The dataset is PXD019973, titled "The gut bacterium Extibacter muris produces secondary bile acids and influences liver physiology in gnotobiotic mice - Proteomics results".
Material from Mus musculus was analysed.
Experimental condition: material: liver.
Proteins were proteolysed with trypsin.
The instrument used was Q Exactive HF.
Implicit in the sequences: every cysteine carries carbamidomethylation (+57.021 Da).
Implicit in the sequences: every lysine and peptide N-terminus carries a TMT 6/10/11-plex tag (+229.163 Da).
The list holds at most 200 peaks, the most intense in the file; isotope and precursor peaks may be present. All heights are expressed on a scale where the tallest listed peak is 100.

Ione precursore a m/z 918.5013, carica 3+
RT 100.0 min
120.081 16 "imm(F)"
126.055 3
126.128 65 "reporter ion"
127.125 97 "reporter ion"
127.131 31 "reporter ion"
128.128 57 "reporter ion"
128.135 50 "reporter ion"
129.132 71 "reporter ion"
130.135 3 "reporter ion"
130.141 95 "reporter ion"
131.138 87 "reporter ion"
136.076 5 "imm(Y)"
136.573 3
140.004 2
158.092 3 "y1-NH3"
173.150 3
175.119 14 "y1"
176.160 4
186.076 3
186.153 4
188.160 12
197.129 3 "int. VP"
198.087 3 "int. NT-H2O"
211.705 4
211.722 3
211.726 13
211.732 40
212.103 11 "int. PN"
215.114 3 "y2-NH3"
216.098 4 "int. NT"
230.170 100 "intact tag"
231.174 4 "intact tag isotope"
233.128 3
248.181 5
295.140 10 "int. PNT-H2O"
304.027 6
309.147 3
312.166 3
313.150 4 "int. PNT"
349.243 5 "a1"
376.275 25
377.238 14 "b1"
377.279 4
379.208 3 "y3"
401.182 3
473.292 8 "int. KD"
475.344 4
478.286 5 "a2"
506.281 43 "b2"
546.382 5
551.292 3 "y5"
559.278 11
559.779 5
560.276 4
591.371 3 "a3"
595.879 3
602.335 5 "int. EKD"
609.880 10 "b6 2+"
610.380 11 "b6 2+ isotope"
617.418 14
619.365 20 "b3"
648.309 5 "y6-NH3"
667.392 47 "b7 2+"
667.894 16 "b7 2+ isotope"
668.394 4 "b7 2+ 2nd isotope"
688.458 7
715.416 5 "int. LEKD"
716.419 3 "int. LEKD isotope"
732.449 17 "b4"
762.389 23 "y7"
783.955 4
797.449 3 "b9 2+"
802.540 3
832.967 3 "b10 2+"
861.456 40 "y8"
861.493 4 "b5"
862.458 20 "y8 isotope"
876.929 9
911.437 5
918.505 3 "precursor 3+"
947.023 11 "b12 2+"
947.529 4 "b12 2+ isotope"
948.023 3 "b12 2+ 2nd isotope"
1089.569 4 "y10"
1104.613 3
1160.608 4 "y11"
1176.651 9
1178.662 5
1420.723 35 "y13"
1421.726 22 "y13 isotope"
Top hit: FELLEKDPYALDVPNTAFGR (secure, 99%)
Explained intensity: 83%
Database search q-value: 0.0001
Protein: Melanoma inhibitory activity protein 2 (Mia2, Q91ZV0)
Protein positions: 1090-1109
Protein's organism: Mus musculus